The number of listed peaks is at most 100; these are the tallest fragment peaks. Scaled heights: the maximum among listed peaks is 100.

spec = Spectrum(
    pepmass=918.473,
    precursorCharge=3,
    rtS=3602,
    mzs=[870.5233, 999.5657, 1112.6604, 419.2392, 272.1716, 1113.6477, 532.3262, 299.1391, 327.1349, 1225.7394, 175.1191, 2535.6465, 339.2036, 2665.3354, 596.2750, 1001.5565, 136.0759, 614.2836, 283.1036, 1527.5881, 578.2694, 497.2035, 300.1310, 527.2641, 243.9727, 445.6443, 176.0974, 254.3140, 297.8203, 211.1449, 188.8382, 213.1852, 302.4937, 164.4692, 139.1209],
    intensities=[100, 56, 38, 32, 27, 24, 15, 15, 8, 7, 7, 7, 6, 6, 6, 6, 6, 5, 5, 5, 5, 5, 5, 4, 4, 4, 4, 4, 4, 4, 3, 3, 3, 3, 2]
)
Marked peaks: 870.5233 [y7]; 999.5657 [y8]; 1112.6604 [y9]; 419.2392 [y3]; 272.1716 [y2]; 532.3262 [y4]; 299.1391 [a2]; 327.1349 [b2]; 1225.7394 [y10]; 175.1191 [y1]; 339.2036 [int PLQ]; 596.2750 [b5-H2O]; 136.0759 [Imm-Y]; 614.2836 [b5]; 497.2035 [b4-H2O]; 300.1310 [int NGQ]; 211.1449 [int PL]
Sequence: YYSTVMEQQVNGQLIEPLQIFPR (prob. 90%)
Mods: none
Chemical formula: C125H193N31O37S
Monoisotopic mass: 2752.3894 Da
Bonds covered: 10 of 22
Organism: Homo sapiens
Order not fixed by the main ion series: S3-V5, M6-Q13, P17-Q19

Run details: The sample derives from Homo sapiens. The experiment used HCD for fragmentation.